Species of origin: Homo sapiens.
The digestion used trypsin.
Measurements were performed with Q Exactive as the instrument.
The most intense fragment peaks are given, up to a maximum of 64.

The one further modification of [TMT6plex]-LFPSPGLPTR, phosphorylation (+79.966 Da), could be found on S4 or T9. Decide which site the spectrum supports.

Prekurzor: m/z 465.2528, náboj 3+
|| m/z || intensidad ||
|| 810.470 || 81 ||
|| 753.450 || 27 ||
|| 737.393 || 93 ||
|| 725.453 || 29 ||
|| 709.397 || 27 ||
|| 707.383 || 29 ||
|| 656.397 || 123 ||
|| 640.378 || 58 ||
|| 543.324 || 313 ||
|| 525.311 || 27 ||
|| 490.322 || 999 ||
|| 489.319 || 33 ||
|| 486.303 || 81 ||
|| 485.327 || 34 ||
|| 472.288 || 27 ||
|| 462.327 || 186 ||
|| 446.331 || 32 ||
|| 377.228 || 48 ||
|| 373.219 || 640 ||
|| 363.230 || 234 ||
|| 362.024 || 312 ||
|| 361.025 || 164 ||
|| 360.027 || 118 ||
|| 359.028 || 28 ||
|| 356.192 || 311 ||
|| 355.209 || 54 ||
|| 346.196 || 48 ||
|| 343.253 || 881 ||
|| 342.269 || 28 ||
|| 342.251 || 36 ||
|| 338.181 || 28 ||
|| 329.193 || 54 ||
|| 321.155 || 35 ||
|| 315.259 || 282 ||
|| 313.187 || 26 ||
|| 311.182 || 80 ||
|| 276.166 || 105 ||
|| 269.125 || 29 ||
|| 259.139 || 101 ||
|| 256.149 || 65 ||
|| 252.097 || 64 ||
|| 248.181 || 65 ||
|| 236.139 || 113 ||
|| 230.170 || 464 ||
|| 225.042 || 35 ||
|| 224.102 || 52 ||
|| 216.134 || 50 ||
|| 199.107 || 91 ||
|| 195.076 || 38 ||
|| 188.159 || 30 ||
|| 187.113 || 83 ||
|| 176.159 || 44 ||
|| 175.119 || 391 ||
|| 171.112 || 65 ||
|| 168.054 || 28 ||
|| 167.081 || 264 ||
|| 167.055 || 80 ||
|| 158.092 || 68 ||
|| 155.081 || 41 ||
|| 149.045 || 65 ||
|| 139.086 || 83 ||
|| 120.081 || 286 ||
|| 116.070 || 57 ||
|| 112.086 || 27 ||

With the modification on S4 there is a fit to y2 at 276.166, y3 at 373.219 and y5 at 543.324; with it on T9 there is not. The modification is located at S4, i.e. [TMT6plex]-LFPS[Phospho]PGLPTR.

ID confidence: confident
Peak identities: 175.12 y1, 276.17 y2, 373.22 y3, 187.11 y3++, 486.30 y4, 543.32 y5, 640.38 y6, 343.25 b1, 490.32 b2, 158.09 y1-NH3, 259.14 y2-NH3, 355.21 y3-H2O, 356.19 y3-NH3, 525.31 y5-H2O, 709.40 y7-H3PO4, 656.40 b4-H3PO4, 753.45 b5-H3PO4, 810.47 b6-H3PO4, 315.26 a1, 462.33 a2, 155.08 PG internal, 171.11 GL internal, 199.11 PT internal, 112.09 imm R-NH3, 120.08 imm F, 230.17 intact tag